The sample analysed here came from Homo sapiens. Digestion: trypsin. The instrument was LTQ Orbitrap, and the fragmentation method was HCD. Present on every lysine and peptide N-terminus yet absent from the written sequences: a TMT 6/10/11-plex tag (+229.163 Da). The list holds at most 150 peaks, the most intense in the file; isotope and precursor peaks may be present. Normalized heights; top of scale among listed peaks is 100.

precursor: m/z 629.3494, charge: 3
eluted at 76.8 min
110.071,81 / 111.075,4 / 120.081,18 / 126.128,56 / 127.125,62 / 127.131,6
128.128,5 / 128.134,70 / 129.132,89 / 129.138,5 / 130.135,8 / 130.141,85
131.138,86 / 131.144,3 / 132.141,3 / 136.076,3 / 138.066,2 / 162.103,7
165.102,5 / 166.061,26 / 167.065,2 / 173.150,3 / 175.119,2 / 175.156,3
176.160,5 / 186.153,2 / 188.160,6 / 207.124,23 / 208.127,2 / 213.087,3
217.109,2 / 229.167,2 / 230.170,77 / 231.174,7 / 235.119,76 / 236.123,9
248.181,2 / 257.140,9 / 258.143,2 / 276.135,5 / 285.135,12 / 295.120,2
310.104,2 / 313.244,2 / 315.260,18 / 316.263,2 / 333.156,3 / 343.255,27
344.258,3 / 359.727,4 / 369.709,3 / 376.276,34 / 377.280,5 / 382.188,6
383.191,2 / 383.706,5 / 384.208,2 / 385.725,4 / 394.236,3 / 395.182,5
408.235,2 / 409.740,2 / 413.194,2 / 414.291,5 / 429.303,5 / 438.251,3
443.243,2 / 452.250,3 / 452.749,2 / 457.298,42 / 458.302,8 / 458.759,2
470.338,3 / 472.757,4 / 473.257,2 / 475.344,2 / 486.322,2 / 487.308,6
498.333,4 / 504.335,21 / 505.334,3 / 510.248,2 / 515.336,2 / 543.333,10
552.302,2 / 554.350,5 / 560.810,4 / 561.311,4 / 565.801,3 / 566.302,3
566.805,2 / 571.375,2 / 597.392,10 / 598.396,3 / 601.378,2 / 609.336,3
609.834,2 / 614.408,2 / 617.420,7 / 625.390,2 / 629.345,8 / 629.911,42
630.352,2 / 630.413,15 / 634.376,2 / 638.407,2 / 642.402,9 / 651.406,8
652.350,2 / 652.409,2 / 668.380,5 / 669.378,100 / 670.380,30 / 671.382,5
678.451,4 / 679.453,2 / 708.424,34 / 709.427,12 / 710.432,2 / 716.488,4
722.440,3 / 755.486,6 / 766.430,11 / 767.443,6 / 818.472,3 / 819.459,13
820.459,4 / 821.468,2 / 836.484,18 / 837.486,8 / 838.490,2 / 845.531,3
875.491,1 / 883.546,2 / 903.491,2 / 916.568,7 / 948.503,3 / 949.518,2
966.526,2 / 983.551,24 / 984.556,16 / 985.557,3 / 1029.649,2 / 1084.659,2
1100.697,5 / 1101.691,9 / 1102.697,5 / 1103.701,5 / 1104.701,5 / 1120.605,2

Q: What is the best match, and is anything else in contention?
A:
  LNPDPHFQGFQK: 99%

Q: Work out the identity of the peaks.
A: [(669.378, "b4"), (129.132, "reporter ion"), (131.138, "reporter ion"), (130.141, "reporter ion"), (110.071, "H immonium"), (230.170, "intact tag"), (235.119, "int. PH"), (128.134, "reporter ion"), (127.125, "reporter ion"), (126.128, "reporter ion"), (457.298, "b2"), (708.424, "y4"), (376.276, "y1"), (670.380, "b4 13C"), (343.255, "b1"), (983.551, "y6"), (207.124, "int. PH-CO"), (504.335, "y2"), (836.484, "y5"), (315.260, "a1"), (120.081, "F immonium"), (984.556, "y6 13C"), (819.459, "y5-NH3"), (285.135, "int. HF"), (709.427, "y4 13C"), (766.430, "b5"), (236.123, "int. PH 13C"), (257.140, "int. HF-CO"), (837.486, "y5 13C"), (651.406, "y3"), (629.345, "parent+++"), (130.135, "reporter ion"), (458.302, "b2 13C"), (231.174, "intact tag 13C"), (382.188, "int. PHF"), (127.131, "reporter ion"), (487.308, "y2-NH3"), (671.382, "b4 13C2"), (128.128, "reporter ion"), (429.303, "a2"), (377.280, "y1 13C"), (129.138, "reporter ion"), (276.135, "int. FQ"), (554.350, "b3"), (820.459, "y5-NH3 13C"), (561.311, "y7++ 13C"), (560.810, "y7++"), (111.075, "H immonium 13C"), (505.334, "y2 13C"), (452.250, "b6++"), (333.156, "int. FQG"), (131.144, "reporter ion"), (344.258, "b1 13C"), (985.557, "y6 13C2"), (213.087, "int. PD"), (132.141, "reporter ion 13C"), (609.336, "y8++"), (452.749, "b6++ 13C"), (652.409, "y3 13C"), (710.432, "y4 13C2"), (486.322, "y2-H2O"), (443.243, "b6-H2O++"), (838.490, "y5 13C2"), (966.526, "y6-NH3"), (316.263, "a1 13C"), (208.127, "int. PH-CO 13C"), (383.191, "int. PHF 13C"), (609.834, "y8++ 13C"), (258.143, "int. HF-CO 13C"), (903.491, "b6"), (413.194, "int. HFQ"), (1120.605, "y7"), (510.248, "int. PHFQ"), (634.376, "y3-NH3"), (652.350, "b4-NH3"), (821.468, "y5-NH3 13C2"), (875.491, "a6")]
Looks chimeric with: LAEVIQK, charge 2, m/z 629.91; its peaks: b2 414.291, b3 543.333, y3 617.420, b4 642.402, y4 716.488, b5 755.486, y5 845.531, b6 883.546, y6 916.568